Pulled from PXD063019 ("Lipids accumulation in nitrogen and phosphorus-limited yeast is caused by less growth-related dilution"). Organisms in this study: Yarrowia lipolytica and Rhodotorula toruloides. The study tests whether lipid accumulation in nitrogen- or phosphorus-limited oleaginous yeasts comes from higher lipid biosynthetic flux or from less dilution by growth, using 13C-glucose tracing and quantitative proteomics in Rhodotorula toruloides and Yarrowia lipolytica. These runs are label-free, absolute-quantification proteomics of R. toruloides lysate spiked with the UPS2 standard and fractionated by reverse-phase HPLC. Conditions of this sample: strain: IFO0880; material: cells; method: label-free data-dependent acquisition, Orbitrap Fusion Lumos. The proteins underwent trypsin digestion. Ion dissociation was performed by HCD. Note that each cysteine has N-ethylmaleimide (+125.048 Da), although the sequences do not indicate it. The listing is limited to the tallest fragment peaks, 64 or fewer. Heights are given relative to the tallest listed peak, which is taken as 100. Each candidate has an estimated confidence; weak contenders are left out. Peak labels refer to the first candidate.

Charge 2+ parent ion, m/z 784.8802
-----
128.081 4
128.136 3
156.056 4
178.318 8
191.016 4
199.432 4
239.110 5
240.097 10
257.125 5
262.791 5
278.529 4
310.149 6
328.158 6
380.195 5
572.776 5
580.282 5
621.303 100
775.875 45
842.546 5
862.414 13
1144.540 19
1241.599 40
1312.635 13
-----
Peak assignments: y5 (580.282), y8 (862.414), y11 (1144.540), y11^2 (572.776), y12 (1241.599), y12^2 (621.303), y13 (1312.635), b2 (257.125), b3 (328.158), b2-18 (239.110), b2-17 (240.097), b3-18 (310.149), precursor-18^2 (775.875)
Candidate: QQAPPGQGPQGYGQR 0.90
Modified residues: none
Calculated monoisotopic mass: 1567.7492 Da
Intensity explained: 85%
Cleavages seen: 5 of 14
Protein's organism: Rhodotorula toruloides
Order taken from the database: P5-Q7, G8-Q10, G11-R15